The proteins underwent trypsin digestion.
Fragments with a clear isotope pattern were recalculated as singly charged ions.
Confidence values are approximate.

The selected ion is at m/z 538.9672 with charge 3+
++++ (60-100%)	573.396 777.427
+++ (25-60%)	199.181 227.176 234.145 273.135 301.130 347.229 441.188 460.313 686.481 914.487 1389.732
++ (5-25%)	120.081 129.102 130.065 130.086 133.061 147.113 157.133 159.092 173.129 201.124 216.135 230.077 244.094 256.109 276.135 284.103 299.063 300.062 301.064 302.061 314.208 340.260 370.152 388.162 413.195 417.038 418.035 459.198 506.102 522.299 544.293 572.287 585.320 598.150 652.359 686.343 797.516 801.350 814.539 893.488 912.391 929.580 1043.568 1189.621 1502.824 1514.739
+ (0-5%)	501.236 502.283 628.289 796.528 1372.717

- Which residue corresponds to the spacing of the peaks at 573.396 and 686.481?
  The residue matching the gap of 113.085 is leucine or isoleucine (L/I), residue mass 113.084.

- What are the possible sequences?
  NWSALNDQIILLSK (0.99)

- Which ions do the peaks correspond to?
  {"y1": 147.113, "y2": 234.145, "y3": 347.229, "y4": 460.313, "y5": 573.396, "y6": 686.481, "y7": 814.539, "b2": 301.130, "b3": 388.162, "b4": 459.198, "b5": 572.287, "b7": 801.350, "y1-H2O": 129.102, "y1-NH3": 130.086, "y2-H2O": 216.135, "y7-H2O": 796.528, "y7-NH3": 797.516, "b2-NH3": 284.103, "b3-H2O": 370.152, "b4-H2O": 441.188, "b8-NH3": 912.391, "a2": 273.135, "internal LS-CO": 173.129, "internal II-CO": 199.181, "internal LS": 201.124, "internal II": 227.176, "internal ND": 230.077, "internal DQ": 244.094, "internal LLS": 314.208, "internal IIL": 340.260, "Imm-W": 159.092}

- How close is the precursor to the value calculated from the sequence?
  Computed m/z 538.9665, giving +1.3 ppm error.

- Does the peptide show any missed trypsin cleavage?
  Zero.

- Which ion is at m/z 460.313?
  m/z 460.313: y4, the last 4 residues (LLSK), charge 1+.

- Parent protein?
  26S proteasome non-ATPase regulatory subunit 12 (LOC113491986, A0A7E5V9S2, Trichoplusia ni), residues 82 to 95.